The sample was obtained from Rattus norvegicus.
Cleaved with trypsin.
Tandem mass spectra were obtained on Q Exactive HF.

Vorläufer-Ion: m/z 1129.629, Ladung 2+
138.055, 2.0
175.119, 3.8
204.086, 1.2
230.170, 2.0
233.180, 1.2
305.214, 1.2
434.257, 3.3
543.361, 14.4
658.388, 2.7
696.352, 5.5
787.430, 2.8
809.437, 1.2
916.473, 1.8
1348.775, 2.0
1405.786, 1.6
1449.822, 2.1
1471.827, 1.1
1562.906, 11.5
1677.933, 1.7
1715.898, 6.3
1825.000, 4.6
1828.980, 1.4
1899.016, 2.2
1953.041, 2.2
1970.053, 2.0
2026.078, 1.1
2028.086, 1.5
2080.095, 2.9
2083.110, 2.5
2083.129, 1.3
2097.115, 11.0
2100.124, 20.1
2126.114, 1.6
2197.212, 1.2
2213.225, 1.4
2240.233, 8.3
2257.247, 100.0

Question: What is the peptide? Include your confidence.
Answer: (tmtpro)-EFDLTK(tmtpro)EEDLAALR
P(correct): 99%

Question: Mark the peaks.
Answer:
- 175.12: y1
- 305.21: whole tag
- 434.26: b1
- 543.36: y5
- 658.39: y6
- 696.35: b3
- 787.43: y7
- 809.44: b4
- 916.47: y8
- 1348.78: y9
- 1449.82: y10
- 1471.83: b7
- 1562.91: y11
- 1677.93: y12
- 1715.90: b9
- 1825.00: y13
- 1828.98: b10
- 1953.04: b12-18

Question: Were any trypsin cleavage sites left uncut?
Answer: The enzyme failed to cut after K6, giving a count of 1.

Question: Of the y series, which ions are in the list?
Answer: y1, y5, y6, y7, y8, y9, y10, y11, y12 and y13.